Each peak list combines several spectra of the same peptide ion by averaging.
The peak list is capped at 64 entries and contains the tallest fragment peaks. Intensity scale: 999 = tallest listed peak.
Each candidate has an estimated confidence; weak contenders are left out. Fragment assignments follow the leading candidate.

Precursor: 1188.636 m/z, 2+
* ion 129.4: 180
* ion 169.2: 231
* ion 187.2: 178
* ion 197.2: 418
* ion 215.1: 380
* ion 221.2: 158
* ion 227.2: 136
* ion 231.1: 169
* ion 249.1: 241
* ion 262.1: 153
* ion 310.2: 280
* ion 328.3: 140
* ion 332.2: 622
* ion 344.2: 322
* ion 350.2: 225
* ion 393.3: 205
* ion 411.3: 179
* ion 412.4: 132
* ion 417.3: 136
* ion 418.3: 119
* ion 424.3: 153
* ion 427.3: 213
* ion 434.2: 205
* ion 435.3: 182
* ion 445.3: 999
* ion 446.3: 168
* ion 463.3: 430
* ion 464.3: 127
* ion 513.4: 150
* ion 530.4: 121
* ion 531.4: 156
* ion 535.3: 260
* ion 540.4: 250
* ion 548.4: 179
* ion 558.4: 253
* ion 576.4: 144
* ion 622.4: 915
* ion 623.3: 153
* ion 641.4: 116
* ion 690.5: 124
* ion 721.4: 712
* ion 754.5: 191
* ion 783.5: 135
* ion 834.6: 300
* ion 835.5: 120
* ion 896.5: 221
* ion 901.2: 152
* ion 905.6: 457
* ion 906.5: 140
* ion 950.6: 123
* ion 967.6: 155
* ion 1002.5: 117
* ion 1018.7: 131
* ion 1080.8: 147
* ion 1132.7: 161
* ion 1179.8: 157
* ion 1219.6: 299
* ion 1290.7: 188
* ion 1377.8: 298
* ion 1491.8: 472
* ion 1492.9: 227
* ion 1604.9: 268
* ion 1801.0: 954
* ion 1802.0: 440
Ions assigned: 187.2 is a2, 197.2 is b2-H2O, 215.1 is b2, 262.1 is y2, 344.2 is b3-H2O, 434.2 is y4, 445.3 is b4-H2O, 446.3 is b4-H2O iso1, 463.3 is b4, 464.3 is b4 iso1, 535.3 is y5, 548.4 is a5, 558.4 is b5-H2O, 576.4 is b5, 622.4 is y6, 623.3 is y6 iso1, 721.4 is y7, 754.5 is b7-H2O, 834.6 is y8, 835.5 is y8 iso1, 901.2 is y18++, 905.6 is y9, 906.5 is y9 iso1, 1018.7 is y10, 1132.7 is y11, 1179.8 is p-H2O++, 1219.6 is y12, 1290.7 is y13, 1377.8 is y14, 1491.8 is y15, 1492.9 is y15 iso1, 1604.9 is y16, 1801.0 is y18, 1802.0 is y18 iso1
Candidate: ITFTLPVINSASNIAIVSTGDDK
Match confidence: secure, 99%
Calculated monoisotopic mass: 2375.2584 Da | Explained intensity: 67% | Residues the ladder does not order: I1-T2, F3-T4, P6-V7, G20-D21, D22-K23

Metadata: Species sampled: Zea mays. These are HCD spectra. Fragment m/z values are accurate only to about 0.5.